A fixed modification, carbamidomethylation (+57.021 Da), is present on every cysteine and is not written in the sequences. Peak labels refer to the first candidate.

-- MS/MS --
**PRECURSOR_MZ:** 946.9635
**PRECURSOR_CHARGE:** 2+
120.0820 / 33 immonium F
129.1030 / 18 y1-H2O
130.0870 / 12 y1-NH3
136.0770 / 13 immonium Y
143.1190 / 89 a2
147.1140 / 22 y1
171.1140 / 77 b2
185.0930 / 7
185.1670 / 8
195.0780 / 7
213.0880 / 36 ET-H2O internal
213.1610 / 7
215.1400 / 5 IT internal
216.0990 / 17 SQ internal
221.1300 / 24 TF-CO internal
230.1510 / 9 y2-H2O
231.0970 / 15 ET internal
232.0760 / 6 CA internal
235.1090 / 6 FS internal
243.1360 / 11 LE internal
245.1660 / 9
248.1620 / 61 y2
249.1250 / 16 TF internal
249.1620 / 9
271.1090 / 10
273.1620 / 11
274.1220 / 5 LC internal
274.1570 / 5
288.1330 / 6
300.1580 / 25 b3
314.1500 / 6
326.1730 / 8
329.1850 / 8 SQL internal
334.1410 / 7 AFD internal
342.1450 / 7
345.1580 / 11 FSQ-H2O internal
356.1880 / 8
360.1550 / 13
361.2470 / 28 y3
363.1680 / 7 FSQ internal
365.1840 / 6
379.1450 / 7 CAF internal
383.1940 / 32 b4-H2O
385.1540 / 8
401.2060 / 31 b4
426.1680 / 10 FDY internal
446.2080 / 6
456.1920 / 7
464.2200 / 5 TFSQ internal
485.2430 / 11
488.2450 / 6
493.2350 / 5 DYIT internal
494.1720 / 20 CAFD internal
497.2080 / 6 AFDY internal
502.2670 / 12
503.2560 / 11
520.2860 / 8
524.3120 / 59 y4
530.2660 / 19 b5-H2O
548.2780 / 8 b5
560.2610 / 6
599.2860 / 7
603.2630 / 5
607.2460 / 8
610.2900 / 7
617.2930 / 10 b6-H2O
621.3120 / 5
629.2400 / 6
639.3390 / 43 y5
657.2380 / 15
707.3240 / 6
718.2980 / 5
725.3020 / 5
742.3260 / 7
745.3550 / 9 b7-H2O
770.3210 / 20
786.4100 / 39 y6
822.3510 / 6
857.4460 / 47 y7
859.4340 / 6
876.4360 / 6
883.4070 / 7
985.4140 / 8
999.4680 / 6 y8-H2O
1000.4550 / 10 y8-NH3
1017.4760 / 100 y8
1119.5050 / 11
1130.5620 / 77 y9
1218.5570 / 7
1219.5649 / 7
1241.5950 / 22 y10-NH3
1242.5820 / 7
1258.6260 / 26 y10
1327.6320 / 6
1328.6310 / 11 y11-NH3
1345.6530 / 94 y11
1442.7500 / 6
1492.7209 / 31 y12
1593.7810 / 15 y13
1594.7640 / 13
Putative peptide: GLETFSQLCAFDYITK (high)
PTMs: only the fixed ones
Theoretical neutral mass: 1891.9026 Da
Precursor mass error: +5.2 ppm
Matched intensity: 77%
Backbone bonds with an ion: 14 of 15
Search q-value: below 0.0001
From protein: Beta-hexosaminidase 1 (HEXO1, A7WM73)
Protein positions: 153-168
Taxon: Arabidopsis thaliana
Neutral mass: 1891.912 Da

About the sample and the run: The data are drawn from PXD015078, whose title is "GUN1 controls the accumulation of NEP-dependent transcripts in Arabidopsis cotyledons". The sample originates from Arabidopsis thaliana. Recorded for this sample: strain: Col-0; genotype: wild type; material: seedlings (cotyledons); treatment: lincomycin; time: 6 days after sowing; extract: soluble protein fraction. Digestion of the proteins employed trypsin. The experiment used Q Exactive as its mass spectrometer.